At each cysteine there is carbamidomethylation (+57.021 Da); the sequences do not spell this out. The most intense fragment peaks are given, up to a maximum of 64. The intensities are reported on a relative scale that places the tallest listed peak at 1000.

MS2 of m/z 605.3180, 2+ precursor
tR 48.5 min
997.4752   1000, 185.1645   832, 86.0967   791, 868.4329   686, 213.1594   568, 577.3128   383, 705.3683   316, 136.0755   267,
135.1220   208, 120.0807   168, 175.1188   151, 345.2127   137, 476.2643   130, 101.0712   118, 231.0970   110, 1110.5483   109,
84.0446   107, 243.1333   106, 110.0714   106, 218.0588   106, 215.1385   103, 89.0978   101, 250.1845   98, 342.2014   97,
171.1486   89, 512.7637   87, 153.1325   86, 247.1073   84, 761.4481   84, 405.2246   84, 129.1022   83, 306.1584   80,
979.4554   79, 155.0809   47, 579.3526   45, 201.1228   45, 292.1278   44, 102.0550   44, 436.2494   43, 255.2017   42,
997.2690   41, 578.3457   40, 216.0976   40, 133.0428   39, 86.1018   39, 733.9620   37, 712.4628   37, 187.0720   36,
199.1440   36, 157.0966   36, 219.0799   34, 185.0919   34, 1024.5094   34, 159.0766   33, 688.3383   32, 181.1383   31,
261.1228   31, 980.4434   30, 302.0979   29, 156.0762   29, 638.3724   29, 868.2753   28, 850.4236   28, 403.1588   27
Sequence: VLEYQTAVMR
Match confidence: almost certain, 99%
Modified residues: none | Protein: Coatomer subunit beta' (COPB2, P35606) | Order taken from the database: V1-L2
Identified fragments: 997.4752: y8, 185.1645: a2, 86.0967: immonium L/I, 868.4329: y7, 213.1594: b2, 577.3128: y5, 705.3683: y6, 136.0755: immonium Y, 175.1188: y1, 476.2643: y4, 101.0712: immonium Q, 84.0446: immonium E-18, 243.1333: internal-LE, 215.1385: internal-LE-28, 342.2014: b3, 405.2246: y3, 306.1584: y2, 979.4554: y8-18, 292.1278: internal-YQ, 102.0550: immonium E, 688.3383: y6-17, 980.4434: y8-17, 850.4236: y7-18

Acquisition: This sample is of Homo sapiens origin. Sample details: strain: HCA2-hTert; material: primary fibroblasts; genotype: ATG7 knockout; treatment: heavy SILAC labeling (13C6 Arg, 13C6 Lys); time: 6 days of labeling; medium: SILAC MEM with 15% dialyzed FBS; setting: confluent quiescent culture. The peptide ions were fragmented by HCD.